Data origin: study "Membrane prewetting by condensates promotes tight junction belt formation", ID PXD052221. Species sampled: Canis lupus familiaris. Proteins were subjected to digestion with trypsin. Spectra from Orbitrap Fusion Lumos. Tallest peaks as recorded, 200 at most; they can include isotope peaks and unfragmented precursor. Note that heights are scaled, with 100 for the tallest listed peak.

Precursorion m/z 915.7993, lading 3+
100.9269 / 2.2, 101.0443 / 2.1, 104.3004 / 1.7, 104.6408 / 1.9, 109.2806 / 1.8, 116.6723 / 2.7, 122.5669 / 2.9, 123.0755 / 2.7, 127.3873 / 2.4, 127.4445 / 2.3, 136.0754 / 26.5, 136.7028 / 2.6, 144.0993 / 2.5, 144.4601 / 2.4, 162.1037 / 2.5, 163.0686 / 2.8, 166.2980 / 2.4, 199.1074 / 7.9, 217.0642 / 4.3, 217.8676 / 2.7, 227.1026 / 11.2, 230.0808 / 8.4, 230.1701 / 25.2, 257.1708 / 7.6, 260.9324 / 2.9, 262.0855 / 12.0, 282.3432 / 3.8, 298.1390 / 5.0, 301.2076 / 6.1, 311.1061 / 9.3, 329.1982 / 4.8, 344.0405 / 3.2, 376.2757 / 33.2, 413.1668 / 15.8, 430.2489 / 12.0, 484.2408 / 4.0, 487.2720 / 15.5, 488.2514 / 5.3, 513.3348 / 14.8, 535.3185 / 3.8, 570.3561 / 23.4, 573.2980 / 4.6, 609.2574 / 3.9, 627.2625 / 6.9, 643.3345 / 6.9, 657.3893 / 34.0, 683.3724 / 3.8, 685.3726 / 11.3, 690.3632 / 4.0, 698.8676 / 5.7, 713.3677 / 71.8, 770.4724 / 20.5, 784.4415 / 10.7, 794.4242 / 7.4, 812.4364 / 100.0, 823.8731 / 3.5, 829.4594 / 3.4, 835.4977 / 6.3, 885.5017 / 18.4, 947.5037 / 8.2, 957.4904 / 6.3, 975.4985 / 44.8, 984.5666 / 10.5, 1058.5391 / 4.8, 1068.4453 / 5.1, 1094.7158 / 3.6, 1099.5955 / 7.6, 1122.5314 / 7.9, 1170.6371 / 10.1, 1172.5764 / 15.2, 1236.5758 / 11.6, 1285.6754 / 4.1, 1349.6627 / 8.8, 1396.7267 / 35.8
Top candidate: [TMT6plex]-AEGPEVYM[Oxidation]NLPEADVDISGHK[TMT6plex] (0.99)
Error: +1.0 ppm
Matched intensity: 85%
Bond coverage: 18 of 20
What each peak is: 136.0754 Y immonium | 199.1074 internal PE-28 | 227.1026 internal PE | 230.1701 intact tag | 257.1708 y2^2 | 262.0855 internal M[Oxidation]N | 298.1390 internal PEA | 301.2076 b1 | 311.1061 internal YM[Oxidation] | 329.1982 y4^2 | 376.2757 y1 | 413.1668 internal EGPE | 430.2489 b2 | 487.2720 b3 | 513.3348 y2 | 570.3561 y3 | 627.2625 internal PEADVD | 657.3893 y4 | 685.3726 a5 | 698.8676 y11^2 | 713.3677 b5 | 770.4724 y5 | 784.4415 a6 | 794.4242 b6-18 | 812.4364 b6 | 885.5017 y6 | 947.5037 a7 | 957.4904 b7-18 | 975.4985 b7 | 984.5666 y7 | 1058.5391 b8-64 | 1099.5955 y8 | 1122.5314 b8 | 1170.6371 y9 | 1172.5764 b9-64 | 1236.5758 b9 | 1349.6627 b10 | 1396.7267 y11